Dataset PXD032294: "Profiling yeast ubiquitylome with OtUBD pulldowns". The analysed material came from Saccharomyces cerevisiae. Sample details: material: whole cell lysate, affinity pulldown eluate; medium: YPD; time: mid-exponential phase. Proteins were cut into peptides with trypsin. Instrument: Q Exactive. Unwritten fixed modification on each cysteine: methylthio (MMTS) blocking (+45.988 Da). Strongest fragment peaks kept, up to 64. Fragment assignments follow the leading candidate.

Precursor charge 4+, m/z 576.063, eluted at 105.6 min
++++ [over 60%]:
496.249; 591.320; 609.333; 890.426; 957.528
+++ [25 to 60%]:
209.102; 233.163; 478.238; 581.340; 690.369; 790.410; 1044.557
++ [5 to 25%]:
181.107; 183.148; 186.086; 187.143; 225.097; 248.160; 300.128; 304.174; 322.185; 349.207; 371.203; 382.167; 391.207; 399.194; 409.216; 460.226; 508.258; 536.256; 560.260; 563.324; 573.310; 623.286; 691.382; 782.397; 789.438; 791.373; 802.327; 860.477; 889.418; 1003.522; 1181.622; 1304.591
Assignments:
181.107 a2
186.086 int AN
209.102 b2
225.097 int HS
248.160 y2
300.128 int GGAN
304.174 b3-H2O
322.185 b3
349.207 y3
391.207 b4-H2O
409.216 b4
478.238 b5-H2O
496.249 b5
560.260 y5-NH3
581.340 a6
591.320 y11++
609.333 b6
690.369 y6
789.438 y7
790.410 y16++
860.477 y8
957.528 y9
1003.522 b11-H2O
1044.557 y10
1181.622 y11
Best candidate: HALSSLLGGANVHSPAVLNNTTK
Posterior probability: 99%
Competing matches: -
Modifications: none; Formula: C99H165N31O32; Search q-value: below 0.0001; Protein's organism: Saccharomyces cerevisiae; Neutral mass: 2300.223 Da; Residues the ladder does not order: H1-A2, G8-V12, L18-N20, T22-K23